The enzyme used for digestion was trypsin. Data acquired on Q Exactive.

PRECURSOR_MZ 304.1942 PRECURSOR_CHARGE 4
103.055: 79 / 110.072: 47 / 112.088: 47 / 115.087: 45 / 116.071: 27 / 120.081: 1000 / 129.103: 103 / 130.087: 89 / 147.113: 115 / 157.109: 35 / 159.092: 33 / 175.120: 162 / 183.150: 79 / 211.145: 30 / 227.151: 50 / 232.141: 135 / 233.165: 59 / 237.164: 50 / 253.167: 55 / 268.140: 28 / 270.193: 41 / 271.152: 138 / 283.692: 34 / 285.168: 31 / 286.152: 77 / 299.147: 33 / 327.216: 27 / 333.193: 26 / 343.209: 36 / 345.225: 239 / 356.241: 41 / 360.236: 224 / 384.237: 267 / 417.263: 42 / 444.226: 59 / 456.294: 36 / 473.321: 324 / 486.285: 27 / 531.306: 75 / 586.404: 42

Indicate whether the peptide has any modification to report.
No, nothing to report.

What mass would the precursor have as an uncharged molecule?
Subtract 1.00728 from the m/z and multiply the result by 4: 1212.748 Da.

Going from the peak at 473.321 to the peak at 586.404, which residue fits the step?
With a residue mass of 113.084, leucine or isoleucine (L/I) matches the gap of 113.083.

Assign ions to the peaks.
y1 +K = 147.113, y3 +GR = 360.236, y4 +L = 473.321, y4++ = 237.164, y5 +L = 586.404, b3 +FIR = 417.263, b4 +N = 531.306, y1-H2O = 129.103, y1-NH3 = 130.087, y3-NH3 = 343.209, y4-NH3 = 456.294, a2 = 233.165, int PL-CO = 183.150, int PL = 211.145, int IR = 270.193, int RN = 271.152, int LGR = 327.216, int IRN = 384.237, imm. R-NH3 = 112.088, imm. F = 120.081

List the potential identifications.
#1 FIRNPLLGRK (99%)